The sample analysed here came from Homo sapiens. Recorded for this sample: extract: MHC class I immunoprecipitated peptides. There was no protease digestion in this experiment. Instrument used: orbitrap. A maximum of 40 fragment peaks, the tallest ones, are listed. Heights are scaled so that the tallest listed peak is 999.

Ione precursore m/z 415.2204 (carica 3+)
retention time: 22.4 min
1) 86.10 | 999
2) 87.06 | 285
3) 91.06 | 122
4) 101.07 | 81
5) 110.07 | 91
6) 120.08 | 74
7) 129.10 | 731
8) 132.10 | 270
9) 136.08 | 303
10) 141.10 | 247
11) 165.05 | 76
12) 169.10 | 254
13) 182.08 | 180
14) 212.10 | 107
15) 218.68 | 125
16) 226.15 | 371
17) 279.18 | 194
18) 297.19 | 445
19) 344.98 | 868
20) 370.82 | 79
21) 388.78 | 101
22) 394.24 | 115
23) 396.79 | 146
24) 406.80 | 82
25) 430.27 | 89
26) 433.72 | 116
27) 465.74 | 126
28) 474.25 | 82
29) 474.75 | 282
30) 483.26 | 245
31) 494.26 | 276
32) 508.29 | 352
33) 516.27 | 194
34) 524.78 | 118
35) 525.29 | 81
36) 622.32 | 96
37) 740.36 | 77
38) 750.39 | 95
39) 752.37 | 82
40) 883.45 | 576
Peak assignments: immonium L/I (86.10) | immonium N (87.06) | immonium Q (101.07) | y1 (132.10) | internal PA-CO (141.10) | internal PA (169.10) | internal PN (212.10) | b2 (226.15) | b3-H2O (279.18) | b3 (297.19) | b4 (394.24) | y4-CH4SO (430.27) | b9-H2O 2+ (474.25) | b9-NH3 2+ (474.75) | b9 2+ (483.26) | y4 (494.26) | b5 (508.29) | b6 (622.32) | b7 (750.39)
Putative peptide: KPAPNNQKSM[+15.9949]L
Certainty: 99%
Chemical formula: C52H90N16O17S
Monoisotopic mass: 1242.6391 Da
Precursor mass error: +0.3 ppm
Protein match: Neuron navigator 2 (NAV2, Q8IVL1)